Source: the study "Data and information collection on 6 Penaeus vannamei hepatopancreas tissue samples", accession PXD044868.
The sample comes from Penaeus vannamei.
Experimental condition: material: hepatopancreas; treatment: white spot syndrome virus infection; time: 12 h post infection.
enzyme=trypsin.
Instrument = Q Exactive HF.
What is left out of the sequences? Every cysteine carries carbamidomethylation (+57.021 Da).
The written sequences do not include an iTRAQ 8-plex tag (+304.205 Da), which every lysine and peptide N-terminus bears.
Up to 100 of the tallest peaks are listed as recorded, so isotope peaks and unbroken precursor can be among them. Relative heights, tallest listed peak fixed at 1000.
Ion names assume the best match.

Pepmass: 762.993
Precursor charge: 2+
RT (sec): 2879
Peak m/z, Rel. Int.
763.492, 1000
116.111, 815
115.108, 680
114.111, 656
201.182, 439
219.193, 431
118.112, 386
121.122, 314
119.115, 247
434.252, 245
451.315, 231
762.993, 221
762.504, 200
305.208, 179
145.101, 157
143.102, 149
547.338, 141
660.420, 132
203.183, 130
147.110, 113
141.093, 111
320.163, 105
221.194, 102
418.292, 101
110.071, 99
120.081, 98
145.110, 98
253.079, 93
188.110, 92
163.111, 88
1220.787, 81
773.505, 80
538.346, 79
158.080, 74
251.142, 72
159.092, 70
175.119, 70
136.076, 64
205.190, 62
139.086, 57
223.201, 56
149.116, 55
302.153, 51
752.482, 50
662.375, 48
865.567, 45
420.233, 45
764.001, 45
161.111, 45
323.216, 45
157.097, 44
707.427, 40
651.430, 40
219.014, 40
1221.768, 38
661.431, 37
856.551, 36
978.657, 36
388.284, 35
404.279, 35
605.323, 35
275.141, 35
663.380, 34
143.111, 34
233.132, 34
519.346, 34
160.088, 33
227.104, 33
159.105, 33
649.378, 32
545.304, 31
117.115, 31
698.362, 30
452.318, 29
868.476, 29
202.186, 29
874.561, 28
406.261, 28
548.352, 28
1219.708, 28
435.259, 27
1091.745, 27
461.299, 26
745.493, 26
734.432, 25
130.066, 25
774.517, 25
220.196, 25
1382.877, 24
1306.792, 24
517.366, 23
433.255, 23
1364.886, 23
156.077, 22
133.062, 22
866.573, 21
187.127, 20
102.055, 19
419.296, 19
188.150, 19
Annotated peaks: y1 = 451.315; y2 = 538.346; y3 = 651.430; y4 = 752.482; y5 = 865.567; y6 = 978.657; y7 = 1091.745; b1 = 434.252; b2 = 547.338; b3 = 660.420; b4 = 773.505; b5 = 874.561; b5-H2O = 856.551; a1 = 406.261; a2 = 519.346; precursor++ = 762.993; imm(E) = 102.055; reporter ion = 114.111; reporter ion = 115.108; reporter ion = 116.111; reporter ion = 117.115; reporter ion = 118.112; reporter ion = 119.115; reporter ion = 121.122; b1 M+1 = 435.259; y1 M+1 = 452.318; y5 M+1 = 866.573
Ranking:
1. EILLTLSK (99%)
PTMs: only the fixed ones; Chemical formula: C56[13C]14H125N15[15N]2O19; Backbone bonds with an ion: 7 of 7; Measured neutral mass: 1523.971 Da